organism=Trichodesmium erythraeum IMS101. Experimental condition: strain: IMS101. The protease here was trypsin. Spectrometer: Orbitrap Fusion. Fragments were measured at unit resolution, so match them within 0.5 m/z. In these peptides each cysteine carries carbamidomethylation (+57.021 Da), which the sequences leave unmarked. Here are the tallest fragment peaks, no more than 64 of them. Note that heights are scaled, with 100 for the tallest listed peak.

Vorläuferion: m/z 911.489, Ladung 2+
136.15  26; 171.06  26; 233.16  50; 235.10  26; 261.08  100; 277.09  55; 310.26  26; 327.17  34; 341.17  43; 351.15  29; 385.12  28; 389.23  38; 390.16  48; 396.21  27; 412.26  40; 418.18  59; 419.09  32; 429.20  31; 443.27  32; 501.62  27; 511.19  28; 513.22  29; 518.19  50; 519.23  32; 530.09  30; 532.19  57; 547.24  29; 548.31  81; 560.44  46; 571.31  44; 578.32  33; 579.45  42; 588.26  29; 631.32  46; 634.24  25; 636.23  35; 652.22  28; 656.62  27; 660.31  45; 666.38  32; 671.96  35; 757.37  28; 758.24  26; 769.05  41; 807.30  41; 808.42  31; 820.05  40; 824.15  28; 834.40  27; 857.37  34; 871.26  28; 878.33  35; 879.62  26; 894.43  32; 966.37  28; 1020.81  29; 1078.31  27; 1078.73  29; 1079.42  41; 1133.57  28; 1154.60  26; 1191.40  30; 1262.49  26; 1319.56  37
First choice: IFELGAIAEAFIEGDVK (0.99)
Molecular formula: C85H132N18O26
Bonds covered: 10 of 16
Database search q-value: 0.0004
Species: Trichodesmium erythraeum
Measured neutral mass: 1820.963 Da
Order not shown by the fragments: I1-F2, I7-E9, G14-K17
Fragment assignments: 418.18 is y4, 547.24 is y5 +E, 660.31 is y6 +I, 807.30 is y7 +F, 878.33 is y8 +A, 1191.40 is y11 +IAE, 1262.49 is y12 +A, 1319.56 is y13 +G, 261.08 is b2 +IF, 390.16 is b3 +E, 631.32 is b6 +LGA, 233.16 is a2